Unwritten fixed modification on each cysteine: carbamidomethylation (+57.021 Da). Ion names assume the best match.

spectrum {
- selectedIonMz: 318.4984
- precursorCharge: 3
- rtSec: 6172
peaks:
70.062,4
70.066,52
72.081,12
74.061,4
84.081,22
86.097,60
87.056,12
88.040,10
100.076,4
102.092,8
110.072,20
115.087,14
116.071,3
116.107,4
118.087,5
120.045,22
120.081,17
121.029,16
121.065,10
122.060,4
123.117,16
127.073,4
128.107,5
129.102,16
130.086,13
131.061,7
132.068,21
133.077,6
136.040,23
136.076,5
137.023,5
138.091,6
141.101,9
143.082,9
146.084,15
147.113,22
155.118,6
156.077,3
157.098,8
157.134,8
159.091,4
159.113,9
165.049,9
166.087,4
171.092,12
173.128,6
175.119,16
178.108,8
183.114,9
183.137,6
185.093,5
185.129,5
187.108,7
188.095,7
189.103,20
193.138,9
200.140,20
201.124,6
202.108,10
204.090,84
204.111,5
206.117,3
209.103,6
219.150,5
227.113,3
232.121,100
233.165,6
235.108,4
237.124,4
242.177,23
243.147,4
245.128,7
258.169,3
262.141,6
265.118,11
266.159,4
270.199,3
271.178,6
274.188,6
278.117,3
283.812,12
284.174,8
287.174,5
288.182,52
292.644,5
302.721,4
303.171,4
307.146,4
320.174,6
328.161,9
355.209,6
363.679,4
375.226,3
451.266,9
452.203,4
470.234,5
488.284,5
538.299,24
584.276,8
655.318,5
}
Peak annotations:
74.061 → y1^2
84.081 → K-17 immonium
86.097 → L/I immonium
87.056 → a1
88.040 → D immonium
110.072 → H immonium
129.102 → y1-18
130.086 → y1-17
147.113 → y1
178.108 → y3^2
200.140 → a2
227.113 → y4-17^2
266.159 → y2-18
271.178 → a3
284.174 → y2
292.644 → y5^2
328.161 → y6^2
355.209 → y3
363.679 → y7^2
470.234 → y4
584.276 → y5
655.318 → y6
Leading candidate: NLAANDAHK (95%)
Formula: C39H64N14O14
Precursor error: +0.8 ppm
Cleavages seen: 7 of 8
Source protein: Probable voltage-dependent anion-selective channel (vdac-1, Q21752)
Taxon: Caenorhabditis elegans
Residues whose order the peaks leave open: N1-L2

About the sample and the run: Species in the dataset: Caenorhabditis elegans and Homo sapiens. The proteins underwent trypsin digestion. MS/MS on Q Exactive HF, fragmentation by HCD.